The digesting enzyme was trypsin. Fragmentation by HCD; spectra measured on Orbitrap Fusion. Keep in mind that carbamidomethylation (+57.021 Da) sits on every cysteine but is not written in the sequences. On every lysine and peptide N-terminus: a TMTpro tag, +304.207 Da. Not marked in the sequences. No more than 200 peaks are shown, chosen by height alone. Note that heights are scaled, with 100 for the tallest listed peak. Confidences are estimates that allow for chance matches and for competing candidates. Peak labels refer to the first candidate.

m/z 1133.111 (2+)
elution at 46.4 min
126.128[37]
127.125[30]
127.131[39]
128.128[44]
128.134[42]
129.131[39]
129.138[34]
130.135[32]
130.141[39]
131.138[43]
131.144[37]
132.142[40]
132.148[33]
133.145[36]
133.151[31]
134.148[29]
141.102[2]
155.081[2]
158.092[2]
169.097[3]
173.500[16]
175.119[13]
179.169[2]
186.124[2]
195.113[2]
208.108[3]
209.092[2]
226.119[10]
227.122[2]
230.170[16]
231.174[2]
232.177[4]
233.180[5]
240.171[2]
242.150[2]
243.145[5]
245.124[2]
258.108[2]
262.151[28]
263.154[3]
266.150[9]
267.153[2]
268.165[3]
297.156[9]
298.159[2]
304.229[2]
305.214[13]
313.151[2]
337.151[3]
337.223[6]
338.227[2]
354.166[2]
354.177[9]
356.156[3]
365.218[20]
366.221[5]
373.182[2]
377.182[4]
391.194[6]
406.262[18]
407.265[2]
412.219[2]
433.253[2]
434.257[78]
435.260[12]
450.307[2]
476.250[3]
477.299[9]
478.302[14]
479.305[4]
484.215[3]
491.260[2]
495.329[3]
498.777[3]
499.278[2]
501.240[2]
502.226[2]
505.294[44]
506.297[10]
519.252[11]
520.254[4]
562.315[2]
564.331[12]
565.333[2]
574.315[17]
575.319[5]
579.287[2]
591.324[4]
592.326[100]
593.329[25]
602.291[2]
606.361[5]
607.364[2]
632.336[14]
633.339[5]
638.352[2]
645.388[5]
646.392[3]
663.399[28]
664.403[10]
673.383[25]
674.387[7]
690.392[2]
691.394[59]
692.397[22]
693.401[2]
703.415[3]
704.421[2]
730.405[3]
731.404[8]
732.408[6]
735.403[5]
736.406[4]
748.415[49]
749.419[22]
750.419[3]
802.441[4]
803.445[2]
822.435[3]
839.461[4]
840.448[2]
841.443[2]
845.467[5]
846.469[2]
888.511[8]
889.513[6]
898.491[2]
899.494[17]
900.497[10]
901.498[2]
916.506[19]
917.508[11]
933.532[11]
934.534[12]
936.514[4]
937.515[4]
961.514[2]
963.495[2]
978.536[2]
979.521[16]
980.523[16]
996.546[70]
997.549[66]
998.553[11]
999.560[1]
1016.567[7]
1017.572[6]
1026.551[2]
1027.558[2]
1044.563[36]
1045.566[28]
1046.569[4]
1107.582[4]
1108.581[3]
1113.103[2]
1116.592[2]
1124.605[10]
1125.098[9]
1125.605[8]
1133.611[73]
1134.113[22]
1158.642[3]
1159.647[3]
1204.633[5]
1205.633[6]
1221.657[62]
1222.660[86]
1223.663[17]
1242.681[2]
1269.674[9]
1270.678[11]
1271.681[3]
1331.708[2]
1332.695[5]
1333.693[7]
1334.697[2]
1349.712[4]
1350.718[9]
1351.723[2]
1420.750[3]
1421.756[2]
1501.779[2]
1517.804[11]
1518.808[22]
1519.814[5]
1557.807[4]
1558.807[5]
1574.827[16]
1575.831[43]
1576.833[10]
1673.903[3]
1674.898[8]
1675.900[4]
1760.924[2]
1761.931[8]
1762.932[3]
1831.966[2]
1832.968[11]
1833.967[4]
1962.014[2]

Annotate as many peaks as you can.
ion	m/z
y(1)	175.119
y(2)	262.151
y(3)	391.194
y(4)	519.252
y(5)	632.336
y(6)	731.404
y(7)	802.441
y(8)	899.494
y(9)	996.546
y(9)(2+)	498.777
y(10)	1124.605
y(11)	1221.657
y(12)	1349.712
y(13)	1420.750
y(14)	1517.804
y(15)	1574.827
y(16)	1673.903
y(17)	1760.924
y(18)	1831.966
b(1)	434.257
b(2)	505.294
b(3)	592.326
b(4)	691.394
b(5)	748.415
b(6)	845.467
b(7)	916.506
b(8)	1044.563
b(10)	1269.674
y(1)-17	158.092
y(2)-17	245.124
y(3)-18	373.182
y(4)-18	501.240
y(4)-17	502.226
y(9)-18	978.536
y(9)-17	979.521
y(10)-17	1107.582
y(11)-17	1204.633
y(12)-18	1331.708
y(12)-17	1332.695
y(15)-17	1557.807
b(3)-18	574.315
b(4)-18	673.383
b(5)-18	730.405
b(7)-18	898.491
b(8)-18	1026.551
a(1)	406.262
a(2)	477.299
a(3)	564.331
a(4)	663.399
a(7)	888.511
a(8)	1016.567
internal PA-28	141.102
internal GP	155.081
internal PA	169.097
internal PP	195.113
internal QP	226.119
internal IQ	242.150
internal QE	258.108
internal PPA	266.150
internal PAV	268.165
internal PAQ	297.156
internal QPQ	354.177
internal PPAV	365.218
internal PPAVI	478.302
internal PQPPA	491.260
internal PPAVIQ	606.361
internal PAVIQE	638.352
tag ion	305.214
tag reporter	126.128
tag reporter	127.125
tag reporter	127.131
tag reporter	128.128
tag reporter	128.134
tag reporter	129.131
tag reporter	129.138
tag reporter	130.135
tag reporter	130.141
tag reporter	131.138
tag reporter	131.144
tag reporter	132.142
tag reporter	132.148
tag reporter	133.145
tag reporter	133.151
tag reporter	134.148
internal QP iso1	227.122
y(2) iso1	263.154
internal PPA iso1	267.153
internal PAQ iso1	298.159
internal PPAV iso1	366.221
a(1) iso1	407.265
b(1) iso1	435.260
internal PPAVI iso1	479.305
y(9)(2+) iso1	499.278
b(2) iso1	506.297
y(4) iso1	520.254
a(3) iso1	565.333
b(3)-18 iso1	575.319
b(3) iso1	593.329
internal PPAVIQ iso1	607.364
y(5) iso1	633.339
a(4) iso1	664.403
b(4)-18 iso1	674.387
b(4) iso1	692.397
b(4) iso2	693.401
y(6) iso1	732.408
b(5) iso1	749.419
b(5) iso2	750.419
y(7) iso1	803.445
b(6) iso1	846.469
a(7) iso1	889.513
y(8) iso1	900.497
y(8) iso2	901.498
b(7) iso1	917.508
y(9)-17 iso1	980.523
y(9) iso1	997.549
y(9) iso2	998.553
y(9) iso3	999.560
a(8) iso1	1017.572
b(8)-18 iso1	1027.558
b(8) iso1	1045.566
b(8) iso2	1046.569
y(10)-17 iso1	1108.581
y(10) iso1	1125.605
y(11)-17 iso1	1205.633
y(11) iso1	1222.660
y(11) iso2	1223.663
b(10) iso1	1270.678
b(10) iso2	1271.681
y(12)-17 iso1	1333.693
y(12)-17 iso2	1334.697
y(13) iso1	1421.756
y(15)-17 iso1	1558.807

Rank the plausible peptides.
EASVGPAQPQPPAVIQESR (confidence 0.99)